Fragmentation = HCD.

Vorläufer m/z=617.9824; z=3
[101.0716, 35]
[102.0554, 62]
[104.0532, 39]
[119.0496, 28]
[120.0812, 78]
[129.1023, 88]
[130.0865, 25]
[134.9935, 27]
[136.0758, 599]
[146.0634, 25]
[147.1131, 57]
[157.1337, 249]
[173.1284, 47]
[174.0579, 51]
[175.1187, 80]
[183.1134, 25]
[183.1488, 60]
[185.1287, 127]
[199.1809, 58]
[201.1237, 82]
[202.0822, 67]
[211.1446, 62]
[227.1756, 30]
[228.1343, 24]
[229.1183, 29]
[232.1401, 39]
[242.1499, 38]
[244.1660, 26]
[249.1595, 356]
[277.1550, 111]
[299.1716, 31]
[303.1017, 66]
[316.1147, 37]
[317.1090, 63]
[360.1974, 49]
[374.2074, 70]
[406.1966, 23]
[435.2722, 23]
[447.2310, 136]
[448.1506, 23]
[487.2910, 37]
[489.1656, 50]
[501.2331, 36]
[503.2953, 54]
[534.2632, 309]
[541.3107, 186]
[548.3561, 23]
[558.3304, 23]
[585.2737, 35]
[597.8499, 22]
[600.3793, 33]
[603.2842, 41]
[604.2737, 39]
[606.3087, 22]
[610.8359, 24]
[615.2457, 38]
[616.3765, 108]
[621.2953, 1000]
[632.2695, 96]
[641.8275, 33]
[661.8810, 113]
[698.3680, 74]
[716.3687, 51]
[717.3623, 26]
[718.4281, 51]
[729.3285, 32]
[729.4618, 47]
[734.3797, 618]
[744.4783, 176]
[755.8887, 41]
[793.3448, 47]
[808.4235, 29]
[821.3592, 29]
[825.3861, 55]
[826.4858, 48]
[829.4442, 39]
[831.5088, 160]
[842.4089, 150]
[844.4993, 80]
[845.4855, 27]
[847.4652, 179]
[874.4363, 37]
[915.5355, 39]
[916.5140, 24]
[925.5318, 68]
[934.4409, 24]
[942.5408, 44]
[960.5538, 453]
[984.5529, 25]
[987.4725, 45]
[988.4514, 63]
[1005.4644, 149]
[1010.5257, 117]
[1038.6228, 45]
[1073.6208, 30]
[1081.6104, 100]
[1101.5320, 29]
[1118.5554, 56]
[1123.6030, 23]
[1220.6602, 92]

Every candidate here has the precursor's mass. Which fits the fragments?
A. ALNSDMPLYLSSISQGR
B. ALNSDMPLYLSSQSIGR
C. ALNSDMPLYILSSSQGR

Choice C, ALNSDMPLYILSSSQGR.

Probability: 0.99
What each peak is: immonium Q 101.07 | immonium M 104.05 | immonium Y 136.08 | a2 157.13 | internal-LS-CO 173.13 | y1 175.12 | internal-LS-H2O 183.11 | internal-PL-CO 183.15 | b2 185.13 | internal-IL-CO 199.18 | internal-LS 201.12 | internal-NS 202.08 | internal-PL 211.14 | internal-IL 227.18 | internal-LN 228.13 | y2 232.14 | internal-LY-CO 249.16 | internal-LY 277.16 | b3 299.17 | internal-NSD 317.11 | y3 360.20 | internal-PLY 374.21 | y4 447.23 | internal-NSDM 448.15 | internal-PLYI 487.29 | b5 501.23 | y5 534.26 | internal-PLYIL 600.38 | y6-H2O 603.28 | y6-NH3 604.27 | y11²⁺ 610.84 | b6-NH3 615.25 | y6 621.30 | b6 632.27 | y7-H2O 716.37 | b7 729.33 | y7 734.38 | b8-NH3 825.39 | b8 842.41 | y8 847.47 | b9-NH3 988.45 | b9 1005.46 | y9 1010.53 | b10-NH3 1101.53 | b10 1118.56 | y10 1123.60 | y11 1220.66